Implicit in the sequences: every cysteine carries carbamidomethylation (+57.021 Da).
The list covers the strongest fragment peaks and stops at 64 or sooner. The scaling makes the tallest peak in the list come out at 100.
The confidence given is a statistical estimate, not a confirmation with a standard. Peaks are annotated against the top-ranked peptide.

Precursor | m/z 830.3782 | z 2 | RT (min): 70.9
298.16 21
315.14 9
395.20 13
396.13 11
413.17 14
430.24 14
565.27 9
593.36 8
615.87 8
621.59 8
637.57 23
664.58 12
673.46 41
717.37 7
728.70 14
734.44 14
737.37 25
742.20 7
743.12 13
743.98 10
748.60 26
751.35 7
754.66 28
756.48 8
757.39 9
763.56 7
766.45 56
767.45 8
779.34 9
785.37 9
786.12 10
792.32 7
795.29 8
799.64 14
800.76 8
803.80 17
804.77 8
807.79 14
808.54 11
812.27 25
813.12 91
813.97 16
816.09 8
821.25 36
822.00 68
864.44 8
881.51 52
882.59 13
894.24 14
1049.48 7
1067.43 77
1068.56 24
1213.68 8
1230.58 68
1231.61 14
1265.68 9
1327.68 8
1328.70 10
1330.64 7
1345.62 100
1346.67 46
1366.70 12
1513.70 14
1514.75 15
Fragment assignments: 298.16 b2-NH3, 315.14 b2, 395.20 y3, 413.17 b3-NH3, 430.24 b3, 565.27 a4, 593.36 b4, 615.87 y9^2+, 637.57 y5, 673.46 y10^2+, 737.37 y11^2+, 751.35 a5, 757.39 b11^2+, 766.45 y6, 767.45 y6 isotope, 779.34 b5, 821.25 precursor-H2O^2+, 864.44 y7-NH3, 881.51 y7, 882.59 y7 isotope, 894.24 b6, 1049.48 y8-H2O, 1067.43 y8, 1068.56 y8 isotope, 1213.68 y9-NH3, 1230.58 y9, 1231.61 y9 isotope, 1265.68 b9, 1327.68 y10-H2O, 1345.62 y10, 1346.67 y10 isotope, 1366.70 b10, 1513.70 b11, 1514.75 b11 isotope
Best hit: WQDYWDENKTFK
Confidence: 99%
Formula: C78H102N18O23 | Theoretical neutral mass: 1658.7365 Da | Bond coverage: 10 of 11 | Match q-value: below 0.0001 | Neutral mass: 1658.742 Da | Residues whose order the peaks leave open: N8-K9

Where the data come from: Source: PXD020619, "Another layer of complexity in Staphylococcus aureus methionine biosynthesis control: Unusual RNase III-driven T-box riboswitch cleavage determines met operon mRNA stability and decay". The sample was obtained from Staphylococcus aureus subsp. aureus str. Newman. Sample details: strain: Newman; material: cells; medium: chemically defined medium without methionine; treatment: methionine addition after methionine deprivation; dose: 10 mM methionine; time: 240 min after methionine addition; method: Orbitrap Elite, label-free. Digestion protease: trypsin. Ion dissociation was performed by CID. Expect fragment mass errors of up to 0.5 m/z.